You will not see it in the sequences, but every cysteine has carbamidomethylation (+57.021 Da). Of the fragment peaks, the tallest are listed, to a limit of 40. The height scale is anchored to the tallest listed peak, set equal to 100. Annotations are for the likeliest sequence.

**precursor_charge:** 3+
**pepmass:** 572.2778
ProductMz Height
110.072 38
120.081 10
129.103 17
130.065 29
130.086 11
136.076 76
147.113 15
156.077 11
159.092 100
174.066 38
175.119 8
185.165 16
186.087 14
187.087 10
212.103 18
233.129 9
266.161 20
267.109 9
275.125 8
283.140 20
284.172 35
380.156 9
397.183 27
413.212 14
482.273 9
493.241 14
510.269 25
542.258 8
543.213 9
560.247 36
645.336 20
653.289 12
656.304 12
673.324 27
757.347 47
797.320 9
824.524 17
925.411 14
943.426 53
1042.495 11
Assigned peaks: y1 = 147.11, y2 = 284.17, y3 = 413.21, y4 = 542.26, y6 = 757.35, y7 = 943.43, y8 = 1042.50, b5 = 560.25, b6 = 673.32, y1-18 = 129.10, y1-17 = 130.09, y2-18 = 266.16, y5-17 = 653.29, y7-18 = 925.41, b6-17 = 656.30, a2 = 233.13, a6 = 645.34, internal NA = 186.09, internal PN = 212.10, internal EH = 267.11, internal PNA = 283.14, internal PNAN = 397.18, internal PNANI = 510.27, imm H = 110.07, imm Y = 136.08, imm W = 159.09
Candidate: YPNANIVWSQEEHK
Estimated confidence: 0.99
Close rivals: none found
Chemical formula: C77H111N21O24; Matched intensity: 78%; Bonds covered: 8 of 13

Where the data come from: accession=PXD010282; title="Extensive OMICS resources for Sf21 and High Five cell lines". The study covers Spodoptera frugiperda and Trichoplusia ni. Sample conditions: strain: Sf21; material: cells; extract: tryptic peptides, high pH reversed-phase prefractionated; method: MaxQuant Andromeda peak list, HCD FTMS. Proteolytic enzyme: trypsin. Fragment m/z values are singly charged equivalents where a charge could be assigned, and as recorded otherwise.